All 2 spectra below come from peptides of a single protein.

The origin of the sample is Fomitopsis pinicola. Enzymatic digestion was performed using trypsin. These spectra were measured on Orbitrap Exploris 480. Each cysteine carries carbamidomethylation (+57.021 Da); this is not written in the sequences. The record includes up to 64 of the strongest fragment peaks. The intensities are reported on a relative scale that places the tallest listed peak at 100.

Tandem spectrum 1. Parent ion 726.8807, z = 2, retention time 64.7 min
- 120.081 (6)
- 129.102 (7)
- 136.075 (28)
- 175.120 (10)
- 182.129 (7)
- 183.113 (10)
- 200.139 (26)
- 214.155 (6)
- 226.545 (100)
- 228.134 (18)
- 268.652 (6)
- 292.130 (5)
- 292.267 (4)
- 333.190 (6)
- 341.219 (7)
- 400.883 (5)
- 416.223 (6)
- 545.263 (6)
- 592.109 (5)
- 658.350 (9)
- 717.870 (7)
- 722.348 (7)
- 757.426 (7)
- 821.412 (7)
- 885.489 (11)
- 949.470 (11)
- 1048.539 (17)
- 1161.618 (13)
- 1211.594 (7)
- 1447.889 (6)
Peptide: QVLYQVLEASM(ox)R
Confidence: confident
Runners-up: nothing close
Identified fragments:
  136.075 Y immonium
  175.120 y1
  200.139 a2
  228.134 b2
  341.219 b3
  416.223 y4-64
  545.263 y5-64
  658.350 y6-64
  717.870 prec-18^2+
  722.348 y6
  821.412 y7
  949.470 y8
  1048.539 y9-64
  1161.618 y10-64

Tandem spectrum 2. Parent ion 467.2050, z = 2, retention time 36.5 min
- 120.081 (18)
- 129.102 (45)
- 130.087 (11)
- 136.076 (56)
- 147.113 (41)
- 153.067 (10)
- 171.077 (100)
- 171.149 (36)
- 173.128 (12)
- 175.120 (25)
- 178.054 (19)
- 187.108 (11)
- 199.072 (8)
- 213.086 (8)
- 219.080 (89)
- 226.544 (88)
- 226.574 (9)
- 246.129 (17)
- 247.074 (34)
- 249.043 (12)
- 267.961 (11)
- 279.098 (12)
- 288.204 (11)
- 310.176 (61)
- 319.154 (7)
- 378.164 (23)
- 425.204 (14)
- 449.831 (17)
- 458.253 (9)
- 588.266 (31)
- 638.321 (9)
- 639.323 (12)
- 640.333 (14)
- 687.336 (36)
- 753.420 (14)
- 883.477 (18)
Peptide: DMVYDYK
Confidence: confident
Runners-up: nothing close
Identified fragments:
  129.102 y1-18
  130.087 y1-17
  136.076 Y immonium
  147.113 y1
  219.080 a2
  247.074 b2
  310.176 y2
  378.164 int. VYD
  425.204 y3
  588.266 y4
  687.336 y5

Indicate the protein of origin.
Amidohydrolase-related domain-containing protein (FOMPIDRAFT_1062698, S8DWF2, Fomitopsis schrenkii).

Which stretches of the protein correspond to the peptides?
DMVYDYK (123-129), QVLYQVLEASMR (369-380).

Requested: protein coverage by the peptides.
Of 414 residues, they cover 19 (5%).